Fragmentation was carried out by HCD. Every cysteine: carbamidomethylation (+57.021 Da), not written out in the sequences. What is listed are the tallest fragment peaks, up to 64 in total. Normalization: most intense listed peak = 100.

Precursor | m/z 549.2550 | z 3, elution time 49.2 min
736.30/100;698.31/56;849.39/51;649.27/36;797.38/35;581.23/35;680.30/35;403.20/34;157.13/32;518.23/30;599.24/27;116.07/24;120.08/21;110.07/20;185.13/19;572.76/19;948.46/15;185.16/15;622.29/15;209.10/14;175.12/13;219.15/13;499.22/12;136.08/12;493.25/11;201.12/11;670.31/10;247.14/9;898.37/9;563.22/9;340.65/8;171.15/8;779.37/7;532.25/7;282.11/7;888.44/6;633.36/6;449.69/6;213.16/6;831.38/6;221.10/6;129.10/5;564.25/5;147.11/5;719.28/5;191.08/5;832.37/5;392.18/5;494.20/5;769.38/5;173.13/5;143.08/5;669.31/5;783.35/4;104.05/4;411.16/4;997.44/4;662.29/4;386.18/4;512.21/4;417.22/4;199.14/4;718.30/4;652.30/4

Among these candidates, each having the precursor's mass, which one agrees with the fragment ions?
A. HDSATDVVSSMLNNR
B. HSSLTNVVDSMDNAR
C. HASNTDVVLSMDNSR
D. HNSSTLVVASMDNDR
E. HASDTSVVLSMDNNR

Answer: E (HASDTSVVLSMDNNR). Matches among the b and y ions: 5 for A, 1 for B, 2 for C, 1 for D and 13 for E.

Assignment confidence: secure
Interpreted peaks: 175.12 is y(1) | 403.20 is y(3) | 518.23 is y(4) | 649.27 is y(5) | 736.30 is y(6) | 849.39 is y(7) | 948.46 is y(8) | 209.10 is b(2) | 411.16 is b(4) | 512.21 is b(5) | 599.24 is b(6) | 698.31 is b(7) | 797.38 is b(8) | 386.18 is y(3)-NH3 | 718.30 is y(6)-H2O | 719.28 is y(6)-NH3 | 831.38 is y(7)-H2O | 832.37 is y(7)-NH3 | 494.20 is b(5)-H2O | 581.23 is b(6)-H2O | 680.30 is b(7)-H2O | 340.65 is b(7)-H2O++ | 779.37 is b(8)-H2O | 670.31 is a(7) | 769.38 is a(8) | 171.15 is VV-CO internal | 173.13 is LS-CO internal | 185.16 is VL-CO internal | 199.14 is VV internal | 201.12 is LS internal | 213.16 is VL internal | 104.05 is M immonium | 110.07 is H immonium